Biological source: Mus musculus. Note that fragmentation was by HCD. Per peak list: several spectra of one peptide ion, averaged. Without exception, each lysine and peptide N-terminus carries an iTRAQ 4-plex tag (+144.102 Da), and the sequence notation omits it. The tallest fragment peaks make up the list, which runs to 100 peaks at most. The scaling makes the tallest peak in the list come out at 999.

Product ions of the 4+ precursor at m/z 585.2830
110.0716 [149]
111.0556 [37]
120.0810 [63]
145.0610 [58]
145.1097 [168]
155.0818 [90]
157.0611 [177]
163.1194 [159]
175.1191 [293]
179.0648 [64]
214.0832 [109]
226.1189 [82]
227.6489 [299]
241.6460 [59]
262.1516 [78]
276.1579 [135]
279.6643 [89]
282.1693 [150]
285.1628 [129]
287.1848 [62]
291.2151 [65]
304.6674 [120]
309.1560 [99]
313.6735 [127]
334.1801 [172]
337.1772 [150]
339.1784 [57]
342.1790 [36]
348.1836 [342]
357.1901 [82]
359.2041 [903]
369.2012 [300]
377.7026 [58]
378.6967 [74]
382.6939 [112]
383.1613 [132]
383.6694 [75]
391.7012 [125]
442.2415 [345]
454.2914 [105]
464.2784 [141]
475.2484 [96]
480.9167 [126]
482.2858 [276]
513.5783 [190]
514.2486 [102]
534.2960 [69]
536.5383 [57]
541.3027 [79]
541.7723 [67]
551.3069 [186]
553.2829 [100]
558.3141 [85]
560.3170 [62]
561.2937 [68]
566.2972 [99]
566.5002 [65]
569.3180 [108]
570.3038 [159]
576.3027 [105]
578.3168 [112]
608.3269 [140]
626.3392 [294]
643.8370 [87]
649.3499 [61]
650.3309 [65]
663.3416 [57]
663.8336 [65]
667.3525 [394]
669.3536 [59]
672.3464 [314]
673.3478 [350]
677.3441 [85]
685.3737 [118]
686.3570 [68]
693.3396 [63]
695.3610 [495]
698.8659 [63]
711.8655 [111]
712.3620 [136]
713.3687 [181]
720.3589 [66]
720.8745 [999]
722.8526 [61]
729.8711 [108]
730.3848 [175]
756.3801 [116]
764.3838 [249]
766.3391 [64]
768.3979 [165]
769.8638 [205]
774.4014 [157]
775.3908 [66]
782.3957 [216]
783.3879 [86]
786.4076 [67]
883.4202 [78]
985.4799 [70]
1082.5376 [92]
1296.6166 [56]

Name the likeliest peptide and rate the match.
{"HSLSGSSPGMKDTPQT(+79.97)PSR": "99%"}

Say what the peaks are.
imm(H) 110.0716, SG internal 145.0610, cleaved tag 145.1097, PG internal 155.0818, y1 175.1191, PQ internal 226.1189, b3++ 241.6460, y2 262.1516, b4-H2O++ 276.1579, b1 282.1693, b4++ 285.1628, b5-H2O++ 304.6674, b5++ 313.6735, y6-H3PO4++ 334.1801, y3-NH3 342.1790, b6-H2O++ 348.1836, b6++ 357.1901, y3 359.2041, b2 369.2012, b7-H2O++ 391.7012, y4-H3PO4 442.2415, a3 454.2914, b3-H2O 464.2784, b3 482.2858, y12+++ 513.5783, b4-H2O 551.3069, PGMK internal 558.3141, b4 569.3180, y5-H3PO4 570.3038, GMKD internal 576.3027, y9-H3PO4++ 578.3168, b5-H2O 608.3269, b5 626.3392, y10-H3PO4++ 643.8370, y6-H3PO4 667.3525, y11-H3PO4++ 672.3464, PGMKD internal 673.3478, a6 685.3737, b6-H2O 695.3610, b6 713.3687, y12-H3PO4++ 720.8745, y13-H3PO4++ 764.3838, y7-H3PO4 768.3979, y12++ 769.8638, PGMKDT internal 774.4014, b7-H2O 782.3957, b7-H2O M+1 783.3879